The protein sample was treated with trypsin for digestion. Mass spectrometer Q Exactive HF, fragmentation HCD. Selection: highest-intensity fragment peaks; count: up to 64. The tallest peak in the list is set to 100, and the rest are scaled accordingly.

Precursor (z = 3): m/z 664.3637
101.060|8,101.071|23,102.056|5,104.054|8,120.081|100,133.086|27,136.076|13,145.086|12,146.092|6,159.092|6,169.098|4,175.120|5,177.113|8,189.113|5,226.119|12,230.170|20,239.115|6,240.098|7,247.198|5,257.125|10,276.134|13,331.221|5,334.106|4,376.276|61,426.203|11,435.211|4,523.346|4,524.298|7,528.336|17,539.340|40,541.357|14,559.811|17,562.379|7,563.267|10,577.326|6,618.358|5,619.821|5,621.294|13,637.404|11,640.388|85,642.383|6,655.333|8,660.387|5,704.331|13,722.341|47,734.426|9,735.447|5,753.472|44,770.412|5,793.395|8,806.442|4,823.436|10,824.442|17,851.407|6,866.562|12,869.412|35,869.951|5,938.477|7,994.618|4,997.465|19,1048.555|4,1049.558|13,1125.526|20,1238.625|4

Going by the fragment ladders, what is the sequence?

Precursor m/z = 664.3637, charge = 3+, neutral mass = 1990.069 Da.

y series from the C-terminal end, starting value H2O + H+ (19.018):
y1 376.276: +357.258 = K(+229.16)
y2 539.340: +163.064 = Y
y3 640.388: +101.048 = T
y4 753.472: +113.084 = L/I
y5 866.562: +113.090 = L/I
y6 994.618: +128.056 = Q
Interval from the last y ion to the full peptide (MH+): 996.46 = an unresolved gap

Series: b; read from: N-terminus; start: a proton (1.007):
b(n) 621.294: +620.287 = an unresolved gap
b(n) 722.341: +101.047 = T
b(n) 869.412: +147.071 = F
b(n) 997.465: +128.053 = Q
b(n) 1125.526: +128.061 = Q
b(n) 1238.625: +113.099 = L/I

Combined: [gap 620.287]TFQQLLTYK(+229.16). These steps give only the mass of each gap. I and L are not distinguished.

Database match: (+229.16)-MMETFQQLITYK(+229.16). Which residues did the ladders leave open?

620.287: (+229.16)-MME, 620.286 by calculation
Whole peptide: calculated 1990.067 Da, measured 1990.069.

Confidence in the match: high, 99%
Annotation:
  120.08 imm F
  640.39 y3
  376.28 y1
  722.34 b4
  753.47 y4
  539.34 y2
  869.41 b5
  101.07 imm Q
  230.17 cleaved tag
  1125.53 b7
  997.47 b6
  136.08 imm Y
  704.33 b4-H2O
  621.29 b3
  276.13 internal FQ
  866.56 y5
  257.13 internal QQ
  104.05 imm M
  851.41 b5-H2O
  102.06 imm E
  1238.63 b8
  994.62 y6